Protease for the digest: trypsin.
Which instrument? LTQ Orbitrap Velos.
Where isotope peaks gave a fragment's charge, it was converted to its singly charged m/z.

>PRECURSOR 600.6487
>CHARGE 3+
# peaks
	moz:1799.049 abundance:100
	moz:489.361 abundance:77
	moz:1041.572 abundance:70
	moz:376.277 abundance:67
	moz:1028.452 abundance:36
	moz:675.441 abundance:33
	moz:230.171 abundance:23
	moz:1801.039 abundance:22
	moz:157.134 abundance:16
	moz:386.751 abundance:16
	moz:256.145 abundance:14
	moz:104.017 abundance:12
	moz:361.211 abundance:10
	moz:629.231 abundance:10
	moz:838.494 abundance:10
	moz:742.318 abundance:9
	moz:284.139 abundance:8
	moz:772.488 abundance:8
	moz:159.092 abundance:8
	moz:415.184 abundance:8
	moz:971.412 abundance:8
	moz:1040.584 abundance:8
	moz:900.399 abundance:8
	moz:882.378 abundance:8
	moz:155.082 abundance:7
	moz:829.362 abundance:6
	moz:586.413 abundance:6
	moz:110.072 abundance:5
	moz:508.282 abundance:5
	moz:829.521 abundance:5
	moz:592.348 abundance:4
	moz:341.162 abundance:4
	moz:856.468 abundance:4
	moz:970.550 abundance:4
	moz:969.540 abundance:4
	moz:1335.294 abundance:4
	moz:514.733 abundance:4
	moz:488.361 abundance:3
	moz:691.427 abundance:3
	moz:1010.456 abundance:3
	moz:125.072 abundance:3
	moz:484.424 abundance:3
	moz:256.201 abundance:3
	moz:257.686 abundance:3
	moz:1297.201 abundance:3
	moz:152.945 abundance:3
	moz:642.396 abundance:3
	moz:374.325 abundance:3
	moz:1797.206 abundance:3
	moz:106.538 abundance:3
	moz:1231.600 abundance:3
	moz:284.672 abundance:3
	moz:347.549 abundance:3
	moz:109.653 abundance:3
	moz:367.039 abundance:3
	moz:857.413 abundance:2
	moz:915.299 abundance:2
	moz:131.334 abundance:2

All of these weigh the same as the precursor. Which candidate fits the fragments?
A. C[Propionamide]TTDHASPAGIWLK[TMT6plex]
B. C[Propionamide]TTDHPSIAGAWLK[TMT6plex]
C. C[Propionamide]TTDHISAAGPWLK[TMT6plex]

Selected: C, C[Propionamide]TTDHISAAGPWLK[TMT6plex].

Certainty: near certain
Assignments: 489.361 y2, 376.277 y1, 1028.452 b10, 675.441 y3, 230.171 whole tag, 386.751 y4^2, 256.145 internal PW-28, 629.231 b5, 742.318 b6, 284.139 internal PW, 772.488 y4, 159.092 Imm-W, 415.184 b7^2, 971.412 b9, 900.399 b8, 882.378 b8-18, 155.082 internal GP, 829.362 b7, 110.072 Imm-H, 829.521 y5, 341.162 internal GPW, 514.733 b10^2, 1010.456 b10-18